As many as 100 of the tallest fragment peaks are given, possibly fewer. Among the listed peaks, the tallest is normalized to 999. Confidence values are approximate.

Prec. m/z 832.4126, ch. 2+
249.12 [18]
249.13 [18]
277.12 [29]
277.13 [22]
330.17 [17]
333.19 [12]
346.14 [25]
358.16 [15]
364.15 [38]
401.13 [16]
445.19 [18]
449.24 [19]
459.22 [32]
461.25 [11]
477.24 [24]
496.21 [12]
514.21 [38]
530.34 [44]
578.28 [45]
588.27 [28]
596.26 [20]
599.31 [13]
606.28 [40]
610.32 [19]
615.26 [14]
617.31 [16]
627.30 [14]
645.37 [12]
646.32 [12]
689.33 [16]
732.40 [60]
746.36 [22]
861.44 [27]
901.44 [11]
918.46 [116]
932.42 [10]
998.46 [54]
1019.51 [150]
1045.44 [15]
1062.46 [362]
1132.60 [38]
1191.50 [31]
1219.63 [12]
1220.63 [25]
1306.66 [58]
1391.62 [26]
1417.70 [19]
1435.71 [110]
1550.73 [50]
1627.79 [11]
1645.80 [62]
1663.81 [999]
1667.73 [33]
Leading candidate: IDESSLTGESDQVRK
Assignment confidence: 99%
Chemical formula: C67H114N20O29
Monoisotopic mass: 1662.8061 Da
Mass error: +2.8 ppm
Share of listed intensity explained: 63%
Backbone bonds with an ion: 11 of 14
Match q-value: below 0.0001
Organism: Homo sapiens
Observed mass: 1662.811 Da
Assigned peaks: 330.17 -> a3, 358.16 -> b3, 445.19 -> b4, 514.21 -> b5-18, 530.34 -> y4, 610.32 -> y11^2, 627.30 -> b6-18, 645.37 -> y5, 732.40 -> y6, 746.36 -> b7, 861.44 -> y7, 901.44 -> y8-17, 918.46 -> y8, 932.42 -> b9, 1019.51 -> y9, 1132.60 -> y10, 1219.63 -> y11, 1306.66 -> y12, 1417.70 -> y13-18, 1435.71 -> y13, 1550.73 -> y14, 1663.81 -> p

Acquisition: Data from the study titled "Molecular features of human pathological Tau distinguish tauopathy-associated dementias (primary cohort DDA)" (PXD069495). The sample was sourced from Homo sapiens. Sample details: material: cerebral cortex; clinical group: Alzheimer disease; extract: sarkosyl-insoluble fraction. Peptides were generated by digestion with trypsin. Spectra were acquired on timsTOF Pro.